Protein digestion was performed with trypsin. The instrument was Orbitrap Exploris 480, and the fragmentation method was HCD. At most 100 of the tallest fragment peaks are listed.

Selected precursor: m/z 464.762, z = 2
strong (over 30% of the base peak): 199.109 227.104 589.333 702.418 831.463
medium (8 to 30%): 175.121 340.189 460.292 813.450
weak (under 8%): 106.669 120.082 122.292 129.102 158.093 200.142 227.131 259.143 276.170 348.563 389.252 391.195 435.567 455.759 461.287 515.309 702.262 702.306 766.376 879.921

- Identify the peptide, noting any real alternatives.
  PELEALTR
P(correct): 0.99

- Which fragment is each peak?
  y1-NH3 at 158.093 | y1 at 175.121 | a2 at 199.109 | b2 at 227.104 | y2-NH3 at 259.143 | y2 at 276.170 | b3 at 340.189 | y3 at 389.252 | p-H2O^2+ at 455.759 | y4 at 460.292 | y5 at 589.333 | y6 at 702.418 | y7-H2O at 813.450 | y7 at 831.463

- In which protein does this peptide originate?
  Uncharacterized protein (C3Y92_03060, A0A4P6HIP5, Solidesulfovibrio carbinolicus), residues 59 to 66.

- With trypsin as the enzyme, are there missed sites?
  None present.

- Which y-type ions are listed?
  y1, y2, y3, y4, y5, y6 and y7.

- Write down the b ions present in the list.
  b2 and b3.